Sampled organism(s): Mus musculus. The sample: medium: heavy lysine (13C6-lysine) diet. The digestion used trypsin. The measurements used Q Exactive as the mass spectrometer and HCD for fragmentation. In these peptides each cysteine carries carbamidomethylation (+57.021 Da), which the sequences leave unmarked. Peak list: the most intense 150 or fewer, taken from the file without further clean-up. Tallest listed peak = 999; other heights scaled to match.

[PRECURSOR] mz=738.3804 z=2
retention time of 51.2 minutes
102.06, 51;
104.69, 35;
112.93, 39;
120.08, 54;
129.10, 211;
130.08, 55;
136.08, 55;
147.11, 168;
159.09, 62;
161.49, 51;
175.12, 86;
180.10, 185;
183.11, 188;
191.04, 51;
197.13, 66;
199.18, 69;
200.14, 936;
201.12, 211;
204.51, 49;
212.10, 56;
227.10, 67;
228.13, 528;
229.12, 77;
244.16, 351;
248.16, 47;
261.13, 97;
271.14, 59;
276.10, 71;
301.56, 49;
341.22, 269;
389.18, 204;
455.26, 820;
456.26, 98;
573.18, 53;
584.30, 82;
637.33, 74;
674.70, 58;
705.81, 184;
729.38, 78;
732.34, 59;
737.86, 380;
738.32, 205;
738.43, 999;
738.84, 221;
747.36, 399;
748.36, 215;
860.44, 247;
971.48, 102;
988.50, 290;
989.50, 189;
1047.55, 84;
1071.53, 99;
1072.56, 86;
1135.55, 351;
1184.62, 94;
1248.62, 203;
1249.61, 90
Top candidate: NILM(+15.99)QLYEPNPK [confident]
Elemental formula: C66H106N16O20S
Precursor error: -1.9 ppm
Explained intensity: 59%
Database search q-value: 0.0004
Organism: Mus musculus
Labelled peaks: 147.11 = y1, 244.16 = y2, 455.26 = y4, 584.30 = y5, 747.36 = y6, 988.50 = y8, 1135.55 = y9, 1248.62 = y10, 228.13 = b2, 341.22 = b3, 129.10 = y1-H2O, 130.08 = y1-NH3, 971.48 = y8-NH3, 1184.62 = y10-CH4SO, 200.14 = a2, 729.38 = precursor-H2O^2+, 212.10 = internal PN, 227.10 = internal EP, 261.13 = internal LM(+15.99), 389.18 = internal LM(+15.99)Q, 102.06 = immonium E, 136.08 = immonium Y, 456.26 = y4 isotope, 748.36 = y6 isotope, 989.50 = y8 isotope, 1249.61 = y10 isotope